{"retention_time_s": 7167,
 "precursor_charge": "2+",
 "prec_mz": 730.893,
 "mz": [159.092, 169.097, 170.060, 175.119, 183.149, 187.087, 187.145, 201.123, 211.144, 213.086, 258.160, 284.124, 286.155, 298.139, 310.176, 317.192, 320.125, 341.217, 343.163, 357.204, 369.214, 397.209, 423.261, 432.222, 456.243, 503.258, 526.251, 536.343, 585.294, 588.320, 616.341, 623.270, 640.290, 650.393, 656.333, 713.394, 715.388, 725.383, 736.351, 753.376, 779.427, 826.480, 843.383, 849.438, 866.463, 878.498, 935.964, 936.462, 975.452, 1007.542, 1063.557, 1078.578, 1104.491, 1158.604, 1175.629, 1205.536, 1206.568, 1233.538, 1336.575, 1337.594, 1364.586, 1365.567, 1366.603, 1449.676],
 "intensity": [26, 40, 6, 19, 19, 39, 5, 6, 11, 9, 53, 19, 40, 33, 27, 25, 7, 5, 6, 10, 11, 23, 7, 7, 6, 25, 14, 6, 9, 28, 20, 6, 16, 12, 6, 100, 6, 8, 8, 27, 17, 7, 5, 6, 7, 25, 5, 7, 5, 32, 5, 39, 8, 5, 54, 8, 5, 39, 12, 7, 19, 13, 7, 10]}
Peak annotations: W immonium 159.092 | a2 258.160 | b2 286.155 | int. PAE 298.139 | y2 310.176 | int. NLL 341.217 | int. VEN 343.163 | int. PAEV 397.209 | y3 423.261 | int. VENL 456.243 | int. PAEVE 526.251 | y4 536.343 | y10 2+ 588.320 | int. PAEVEN 640.290 | y5 650.393 | y6 779.427 | y7 878.498 | y8 1007.542 | y9 1078.578 | y10-NH3 1158.604 | y10 1175.629
Shortlist:
- VWPAEVENLLYK, probability 98%
Mods: none; Elemental formula: C70H105N15O19; Theoretical neutral mass: 1459.7711 Da; Cleavages seen: 9 of 11; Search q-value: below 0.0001; Protein: Long-chain-fatty-acid-CoA ligase (Acyl-CoA synthetase (AMP-forming)/AMP-acid ligase II) (fadD, Q1LK14); Residues: 469-480; Organism: Cupriavidus metallidurans; Measured neutral mass: 1459.771 Da; Stretches of unproven order: V1-W2, Y11-K12

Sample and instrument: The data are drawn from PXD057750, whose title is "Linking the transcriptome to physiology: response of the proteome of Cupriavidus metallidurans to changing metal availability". Organism of origin: Cupriavidus metallidurans CH34. Experimental condition: medium: Tris-buffered mineral salt medium with sodium gluconate. The enzyme used for digestion was trypsin. MS2 spectra: HCD, acquired on Orbitrap Exploris 480.